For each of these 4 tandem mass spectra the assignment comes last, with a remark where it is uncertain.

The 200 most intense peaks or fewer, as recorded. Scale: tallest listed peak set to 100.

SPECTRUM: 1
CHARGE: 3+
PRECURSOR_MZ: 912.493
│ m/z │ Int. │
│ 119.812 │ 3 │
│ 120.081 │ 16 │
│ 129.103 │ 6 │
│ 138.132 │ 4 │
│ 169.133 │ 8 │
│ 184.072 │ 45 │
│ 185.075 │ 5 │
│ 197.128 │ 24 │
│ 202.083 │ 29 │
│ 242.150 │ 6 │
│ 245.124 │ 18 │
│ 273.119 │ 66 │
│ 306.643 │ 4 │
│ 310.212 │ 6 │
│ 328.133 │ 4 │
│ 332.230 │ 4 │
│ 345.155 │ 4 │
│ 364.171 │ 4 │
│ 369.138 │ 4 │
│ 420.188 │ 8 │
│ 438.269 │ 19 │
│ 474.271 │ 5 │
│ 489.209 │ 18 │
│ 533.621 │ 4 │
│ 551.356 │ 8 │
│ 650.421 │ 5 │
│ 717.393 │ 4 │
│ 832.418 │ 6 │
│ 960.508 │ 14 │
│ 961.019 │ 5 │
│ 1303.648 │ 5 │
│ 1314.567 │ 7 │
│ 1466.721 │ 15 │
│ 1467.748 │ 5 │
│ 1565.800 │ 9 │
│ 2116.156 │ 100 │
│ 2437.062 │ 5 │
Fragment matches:
F immonium 120.081
y_1-H2O 129.103
PV-CO internal 169.133
b_2-H2O 184.072
b_2-H2O 13C 185.075
PV internal 197.128
b_2 202.083
IQ internal 242.150
a_3 245.124
b_3 273.119
IPV internal 310.212
y_3 332.230
b_4 420.188
PVIQ internal 438.269
b_5-H2O 489.209
PVIQI internal 551.356
PVIQIV internal 650.421
y_6 717.393
y_7 832.418
y_8 960.508
y_12 1466.721
y_13 1565.800
y_18 2116.156
Putative peptide: [Carbamyl]-TGAFSIPVIQIVYETLKDQQEGKK (40%)

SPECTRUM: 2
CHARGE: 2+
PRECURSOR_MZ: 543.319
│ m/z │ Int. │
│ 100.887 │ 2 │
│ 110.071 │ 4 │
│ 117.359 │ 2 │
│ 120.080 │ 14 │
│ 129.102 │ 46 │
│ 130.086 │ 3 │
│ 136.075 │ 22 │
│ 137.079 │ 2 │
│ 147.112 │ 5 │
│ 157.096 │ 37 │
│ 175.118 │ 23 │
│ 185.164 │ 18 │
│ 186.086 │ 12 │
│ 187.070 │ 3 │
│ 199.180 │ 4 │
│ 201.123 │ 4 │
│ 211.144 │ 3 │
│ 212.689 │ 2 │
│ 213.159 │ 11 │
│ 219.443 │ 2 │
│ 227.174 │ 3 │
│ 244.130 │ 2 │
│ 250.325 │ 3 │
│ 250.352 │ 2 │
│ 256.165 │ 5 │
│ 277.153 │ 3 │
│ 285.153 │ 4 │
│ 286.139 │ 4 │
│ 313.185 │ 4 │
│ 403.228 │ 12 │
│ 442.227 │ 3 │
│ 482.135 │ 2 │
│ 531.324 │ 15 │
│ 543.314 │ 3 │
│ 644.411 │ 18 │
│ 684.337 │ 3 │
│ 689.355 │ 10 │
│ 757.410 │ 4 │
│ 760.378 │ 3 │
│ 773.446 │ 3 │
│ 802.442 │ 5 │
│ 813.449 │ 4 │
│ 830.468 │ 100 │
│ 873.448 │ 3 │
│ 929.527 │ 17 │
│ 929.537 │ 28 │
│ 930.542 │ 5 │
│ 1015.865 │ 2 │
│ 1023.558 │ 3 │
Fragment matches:
a_1 129.102
b_1 157.096
y_1 175.118
GE internal 187.070
b_2 256.165
VGE internal 286.139
b_3 313.185
y_3 403.228
b_4 442.227
y_4 531.324
parent²⁺ 543.314
y_5 644.411
y_6 773.446
y_7-NH3 813.449
y_7 830.468
y_8 929.537
y_8 13C 930.542
Putative peptide: [Carbamyl]-LVGELKLDR (85%)
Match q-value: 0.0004

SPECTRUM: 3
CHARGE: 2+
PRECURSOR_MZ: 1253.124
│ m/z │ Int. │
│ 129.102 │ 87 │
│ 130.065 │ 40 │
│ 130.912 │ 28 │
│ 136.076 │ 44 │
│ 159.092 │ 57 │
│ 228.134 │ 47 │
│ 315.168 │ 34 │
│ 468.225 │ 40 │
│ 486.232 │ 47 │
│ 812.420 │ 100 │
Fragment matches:
a_1 129.102
b_2 228.134
SIN internal 315.168
b_5-H2O 468.225
b_5 486.232
b_8 812.420
Putative peptide: [Carbamyl]-LANSGINVMQVADLQSINISGNGF (40%)

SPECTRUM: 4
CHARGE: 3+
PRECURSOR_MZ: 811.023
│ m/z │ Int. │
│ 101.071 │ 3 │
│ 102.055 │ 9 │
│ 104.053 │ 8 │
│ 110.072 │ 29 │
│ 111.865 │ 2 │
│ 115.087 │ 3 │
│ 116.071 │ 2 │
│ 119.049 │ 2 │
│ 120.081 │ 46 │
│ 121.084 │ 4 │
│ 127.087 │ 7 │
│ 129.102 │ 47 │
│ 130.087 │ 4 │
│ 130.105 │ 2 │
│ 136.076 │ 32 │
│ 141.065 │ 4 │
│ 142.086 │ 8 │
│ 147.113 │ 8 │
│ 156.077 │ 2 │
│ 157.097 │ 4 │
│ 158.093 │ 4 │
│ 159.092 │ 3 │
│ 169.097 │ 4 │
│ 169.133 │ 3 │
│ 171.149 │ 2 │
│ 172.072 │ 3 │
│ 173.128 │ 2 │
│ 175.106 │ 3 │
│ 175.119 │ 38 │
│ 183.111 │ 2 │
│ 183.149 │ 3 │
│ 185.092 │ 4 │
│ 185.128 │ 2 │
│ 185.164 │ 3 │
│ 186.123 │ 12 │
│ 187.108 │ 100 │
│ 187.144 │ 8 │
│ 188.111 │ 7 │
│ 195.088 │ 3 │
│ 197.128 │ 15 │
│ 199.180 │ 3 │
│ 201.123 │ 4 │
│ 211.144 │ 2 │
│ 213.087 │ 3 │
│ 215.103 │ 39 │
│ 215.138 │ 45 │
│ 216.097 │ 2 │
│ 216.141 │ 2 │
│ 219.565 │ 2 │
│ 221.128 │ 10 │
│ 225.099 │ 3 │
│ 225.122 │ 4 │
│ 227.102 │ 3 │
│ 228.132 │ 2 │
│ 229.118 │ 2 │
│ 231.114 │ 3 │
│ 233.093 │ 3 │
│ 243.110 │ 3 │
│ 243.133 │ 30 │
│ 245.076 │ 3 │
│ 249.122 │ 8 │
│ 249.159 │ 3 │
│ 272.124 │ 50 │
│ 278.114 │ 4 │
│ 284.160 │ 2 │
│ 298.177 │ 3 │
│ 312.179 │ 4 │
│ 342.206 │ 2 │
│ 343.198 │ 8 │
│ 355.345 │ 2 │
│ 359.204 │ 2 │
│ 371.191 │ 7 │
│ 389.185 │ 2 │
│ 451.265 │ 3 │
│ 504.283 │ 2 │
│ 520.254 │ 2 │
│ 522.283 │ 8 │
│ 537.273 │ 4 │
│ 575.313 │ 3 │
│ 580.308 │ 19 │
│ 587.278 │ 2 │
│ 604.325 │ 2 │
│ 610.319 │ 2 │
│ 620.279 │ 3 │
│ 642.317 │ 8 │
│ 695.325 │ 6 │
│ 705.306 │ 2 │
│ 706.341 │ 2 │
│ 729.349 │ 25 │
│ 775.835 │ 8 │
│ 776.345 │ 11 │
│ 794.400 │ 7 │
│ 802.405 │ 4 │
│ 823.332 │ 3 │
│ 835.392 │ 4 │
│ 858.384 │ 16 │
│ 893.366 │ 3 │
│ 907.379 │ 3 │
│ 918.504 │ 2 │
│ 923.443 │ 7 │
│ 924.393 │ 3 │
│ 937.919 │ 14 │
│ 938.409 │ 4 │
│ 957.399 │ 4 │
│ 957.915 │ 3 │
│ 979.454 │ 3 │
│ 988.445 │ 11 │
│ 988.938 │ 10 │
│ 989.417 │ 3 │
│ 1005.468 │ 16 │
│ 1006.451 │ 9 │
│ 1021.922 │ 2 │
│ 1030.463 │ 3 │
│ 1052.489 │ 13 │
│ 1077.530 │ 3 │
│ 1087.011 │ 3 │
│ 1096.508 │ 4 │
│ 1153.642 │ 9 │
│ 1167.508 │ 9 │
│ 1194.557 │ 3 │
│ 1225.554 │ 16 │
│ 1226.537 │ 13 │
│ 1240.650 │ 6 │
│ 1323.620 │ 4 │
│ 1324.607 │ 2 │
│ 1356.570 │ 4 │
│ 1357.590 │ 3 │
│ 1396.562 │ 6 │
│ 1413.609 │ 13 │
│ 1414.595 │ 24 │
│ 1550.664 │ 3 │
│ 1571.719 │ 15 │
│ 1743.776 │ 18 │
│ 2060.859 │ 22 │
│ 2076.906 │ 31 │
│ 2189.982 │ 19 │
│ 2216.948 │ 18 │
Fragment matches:
E immonium 102.055
M immonium 104.053
H immonium 110.072
F immonium 120.081
F immonium 13C 121.084
VG-CO internal 129.102
VG-CO internal 13C 130.105
Y immonium 136.076
VG internal 157.097
y_1-NH3 158.093
y_1 175.119
a_2 187.108
a_2 13C 188.111
HG internal 195.088
b_2 215.103
FT-CO internal 221.128
NI internal 228.132
FT-H2O internal 231.114
FT internal 249.122
b_3 272.124
y_2 312.179
a_4 343.198
b_4 371.191
y_4-NH3 522.283
y_5 642.317
y_6 729.349
y_13²⁺ 775.835
y_7 858.384
y_16²⁺ 957.399
y_8-NH3 988.445
y_8 1005.468
y_17-H2O²⁺ 1021.922
y_10 1225.554
y_11 1356.570
y_12-NH3 1396.562
y_12 1413.609
y_13 1550.664
y_17 2060.859
y_19 2216.948
Putative peptide: DVGVFTFDHGMGYFESCNIHR (99%)
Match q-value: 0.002

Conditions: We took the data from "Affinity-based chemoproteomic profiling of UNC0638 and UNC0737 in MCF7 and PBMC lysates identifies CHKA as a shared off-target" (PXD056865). Derived from Homo sapiens. Proteolysis: trypsin. Mass spectrometer used: Q Exactive. Charge deconvolution was applied to those fragments whose charge was readable.